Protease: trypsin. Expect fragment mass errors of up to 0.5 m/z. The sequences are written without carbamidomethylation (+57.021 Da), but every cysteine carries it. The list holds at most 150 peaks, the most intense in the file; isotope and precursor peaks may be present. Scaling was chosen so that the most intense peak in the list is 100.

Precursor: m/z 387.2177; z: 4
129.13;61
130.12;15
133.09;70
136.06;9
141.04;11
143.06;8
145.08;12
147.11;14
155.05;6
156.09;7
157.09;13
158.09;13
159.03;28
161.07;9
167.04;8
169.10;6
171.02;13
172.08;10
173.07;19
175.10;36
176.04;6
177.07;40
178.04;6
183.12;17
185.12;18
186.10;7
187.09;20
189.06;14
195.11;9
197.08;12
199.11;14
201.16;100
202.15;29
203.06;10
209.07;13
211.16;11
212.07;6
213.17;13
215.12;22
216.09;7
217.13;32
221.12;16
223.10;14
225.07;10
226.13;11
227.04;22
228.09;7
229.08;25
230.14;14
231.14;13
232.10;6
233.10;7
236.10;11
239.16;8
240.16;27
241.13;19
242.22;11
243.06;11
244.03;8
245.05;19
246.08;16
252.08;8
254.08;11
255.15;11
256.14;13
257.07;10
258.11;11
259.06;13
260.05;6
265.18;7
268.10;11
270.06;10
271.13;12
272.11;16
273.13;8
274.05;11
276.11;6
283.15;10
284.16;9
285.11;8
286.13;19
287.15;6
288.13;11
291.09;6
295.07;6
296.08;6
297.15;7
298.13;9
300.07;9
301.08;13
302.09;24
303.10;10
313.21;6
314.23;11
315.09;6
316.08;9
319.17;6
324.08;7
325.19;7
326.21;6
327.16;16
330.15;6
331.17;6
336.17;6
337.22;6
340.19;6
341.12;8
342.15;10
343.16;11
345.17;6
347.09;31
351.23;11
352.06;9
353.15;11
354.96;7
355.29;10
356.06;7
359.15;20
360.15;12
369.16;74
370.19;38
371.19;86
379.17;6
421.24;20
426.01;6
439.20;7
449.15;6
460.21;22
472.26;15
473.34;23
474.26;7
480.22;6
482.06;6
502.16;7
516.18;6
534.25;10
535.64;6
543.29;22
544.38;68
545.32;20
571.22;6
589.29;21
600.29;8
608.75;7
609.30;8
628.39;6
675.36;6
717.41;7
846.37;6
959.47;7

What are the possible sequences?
{"TDLEKLEKEITAR": "almost certain, 99%"}

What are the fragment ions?
544.38,y9²⁺
175.10,y1
217.13,b2
347.09,y3
229.08,y2-NH3
302.09,a3
460.21,y4
589.29,y5
359.15,y6²⁺
246.08,y2
189.06,a2
158.09,y1-NH3
157.09,y1-H2O
717.41,y6
959.47,y8
480.22,y8²⁺
846.37,y7

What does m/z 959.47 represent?
The ion y8 gives the peak at m/z 959.47; it corresponds to the last 8 residues (LEKEITAR), charge 1+.